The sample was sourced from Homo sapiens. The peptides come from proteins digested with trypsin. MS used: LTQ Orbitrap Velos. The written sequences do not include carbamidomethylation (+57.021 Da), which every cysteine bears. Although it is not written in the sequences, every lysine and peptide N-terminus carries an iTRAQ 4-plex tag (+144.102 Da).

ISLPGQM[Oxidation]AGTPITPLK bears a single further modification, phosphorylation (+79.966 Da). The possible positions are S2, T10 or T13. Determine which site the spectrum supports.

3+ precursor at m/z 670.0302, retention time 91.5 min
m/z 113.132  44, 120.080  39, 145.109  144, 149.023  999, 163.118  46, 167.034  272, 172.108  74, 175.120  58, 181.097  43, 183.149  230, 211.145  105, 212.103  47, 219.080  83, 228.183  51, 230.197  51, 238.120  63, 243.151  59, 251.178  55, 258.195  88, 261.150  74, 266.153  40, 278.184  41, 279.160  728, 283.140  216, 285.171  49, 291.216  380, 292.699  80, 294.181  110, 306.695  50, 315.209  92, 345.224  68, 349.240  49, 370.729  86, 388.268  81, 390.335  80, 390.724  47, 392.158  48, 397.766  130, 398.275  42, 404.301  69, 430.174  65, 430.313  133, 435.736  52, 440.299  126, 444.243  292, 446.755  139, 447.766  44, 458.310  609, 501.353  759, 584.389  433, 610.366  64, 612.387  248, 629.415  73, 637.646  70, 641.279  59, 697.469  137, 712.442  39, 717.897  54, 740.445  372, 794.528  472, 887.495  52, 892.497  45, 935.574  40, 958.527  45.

The modification is on T13: ISLPGQM[Oxidation]AGTPIT[Phospho]PLK. Supporting ion data: y6^2+ at 446.755 and y6 at 892.497. Fit: T13, not T10. Modification at T13 explains b3 at 458.310, b5 at 612.387 and b6 at 740.445; modification at S2 does not.

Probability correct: 99%
Labelled peaks:
- 291.216: y1
- 404.301: y2
- 501.353: y3
- 251.178: y3^2+
- 892.497: y6
- 446.755: y6^2+
- 258.195: b1
- 345.224: b2
- 458.310: b3
- 612.387: b5
- 740.445: b6
- 887.495: b7
- 958.527: b8
- 584.389: y4-H3PO4
- 292.699: y4-H3PO4^2+
- 697.469: y5-H3PO4
- 349.240: y5-H3PO4^2+
- 794.528: y6-H3PO4
- 397.766: y6-H3PO4^2+
- 440.299: b3-H2O
- 230.197: a1
- 430.313: a3
- 712.442: a6
- 183.149: int. LP-CO
- 211.145: int. LP
- 219.080: int. M[Oxidation]A
- 283.140: int. PGQ
- 392.158: int. PIT[Phospho]
- 430.174: int. PGQM[Oxidation]
- 145.109: whole tag
- 398.275: y6-H3PO4^2+ iso1